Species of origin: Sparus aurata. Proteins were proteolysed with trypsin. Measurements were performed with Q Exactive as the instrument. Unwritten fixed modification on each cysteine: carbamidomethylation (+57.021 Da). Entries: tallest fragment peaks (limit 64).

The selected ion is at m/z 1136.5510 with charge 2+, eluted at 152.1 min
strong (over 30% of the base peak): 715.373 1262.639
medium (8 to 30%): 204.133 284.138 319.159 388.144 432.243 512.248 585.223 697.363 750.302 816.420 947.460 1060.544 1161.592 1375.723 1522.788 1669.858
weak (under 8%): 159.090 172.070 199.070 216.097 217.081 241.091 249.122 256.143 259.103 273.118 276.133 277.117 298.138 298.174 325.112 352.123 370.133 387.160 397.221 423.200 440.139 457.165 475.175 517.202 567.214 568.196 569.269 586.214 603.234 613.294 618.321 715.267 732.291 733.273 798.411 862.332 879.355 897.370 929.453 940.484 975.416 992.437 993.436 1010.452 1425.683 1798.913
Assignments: 204.133 [y2]; 319.159 [y3]; 432.243 [y4]; 618.321 [y5]; 715.373 [y6]; 816.420 [y7]; 947.460 [y8]; 1060.544 [y9]; 1161.592 [y10]; 1262.639 [y11]; 1375.723 [y12]; 1522.788 [y13]; 1669.858 [y14]; 217.081 [b2]; 388.144 [b4]; 475.175 [b5]; 603.234 [b6]; 750.302 [b7]; 897.370 [b8]; 1010.452 [b9]; 697.363 [y6-H2O]; 798.411 [y7-H2O]; 929.453 [y8-H2O]; 199.070 [b2-H2O]; 370.133 [b4-H2O]; 457.165 [b5-H2O]; 585.223 [b6-H2O]; 732.291 [b7-H2O]; 733.273 [b7-NH3]; 879.355 [b8-H2O]; 992.437 [b9-H2O]; 172.070 [internal NG]; 216.097 [internal TN]; 241.091 [internal NGS-H2O]; 256.143 [internal PW-CO]; 259.103 [internal NGS]; 273.118 [internal TNG]; 276.133 [internal QF]; 284.138 [internal PW]; 387.160 [internal NGSQ]; 397.221 [internal PWL]; 423.200 [internal QFF]; 512.248 [internal PWLD]; 569.269 [internal PWLDG]; 159.090 [immonium W]; 993.436 [b9-H2O M+1]
Sequence: DTNGSQFFITTIMTPWLDGK
Certainty: high, 99%
PTMs: none
Calculated monoisotopic mass: 2271.0882 Da
Share of listed intensity explained: 88%
Backbone bonds with an ion: 16 of 19
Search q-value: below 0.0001
Protein's organism: Sparus aurata
Order taken from the database: D1-T2, N3-G4, G19-K20